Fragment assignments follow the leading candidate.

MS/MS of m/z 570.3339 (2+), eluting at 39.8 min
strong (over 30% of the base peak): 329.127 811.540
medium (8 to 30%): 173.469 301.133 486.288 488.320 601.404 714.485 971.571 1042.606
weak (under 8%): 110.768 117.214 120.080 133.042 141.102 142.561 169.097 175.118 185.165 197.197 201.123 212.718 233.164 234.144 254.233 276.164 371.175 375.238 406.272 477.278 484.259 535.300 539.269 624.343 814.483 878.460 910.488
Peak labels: y(1) at 175.118, y(2) at 276.164, y(3) at 375.238, y(4) at 488.320, y(5) at 601.404, y(6) at 714.485, y(7) at 811.540, y(7)++ at 406.272, y(8) at 971.571, y(8)++ at 486.288, y(9) at 1042.606, b(2) at 169.097, b(3) at 329.127, b(5) at 539.269, y(8)-H2O++ at 477.278, a(2) at 141.102, a(3) at 301.133, int. VT at 201.123, int. C(+57.02)PI at 371.175, int. C(+57.02)PII at 484.259, imm. C(cam) at 133.042
Assignment: PAC(+57.02)PIILVTR (near certain)
Modified residues: carbamidomethylation on C3 | Formula: C51H90N14O13S | Mass error: -0.0 ppm | Matched intensity: 87% | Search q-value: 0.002 | Protein match: Pyruvate kinase (pyk1, B6K173) | Protein positions: 423-432 | Taxon: Schizosaccharomyces japonicus | Observed mass: 1138.653 Da | Order not shown by the fragments: none

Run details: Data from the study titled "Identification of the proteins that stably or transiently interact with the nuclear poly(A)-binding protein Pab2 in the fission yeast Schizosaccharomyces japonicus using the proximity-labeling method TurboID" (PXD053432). Sampled organism(s): Schizosaccharomyces japonicus. The study asks which proteins stably or transiently associate with the nuclear poly(A)-binding protein Pab2 in fission yeast Schizosaccharomyces japonicus, as part of work on Pab2's role in centromeric heterochromatin. Biotinylated proteins from a strain expressing Pab2-TurboID were compared with those from the untagged parental strain. The sample: material: vegetative cells; genotype: Pab2-TurboID fusion; treatment: bait: Pab2-TurboID proximity labeling; extract: streptavidin enrichment of biotinylated proteins. The proteins underwent trypsin digestion. Acquisition details: instrument Orbitrap Fusion, fragmentation HCD.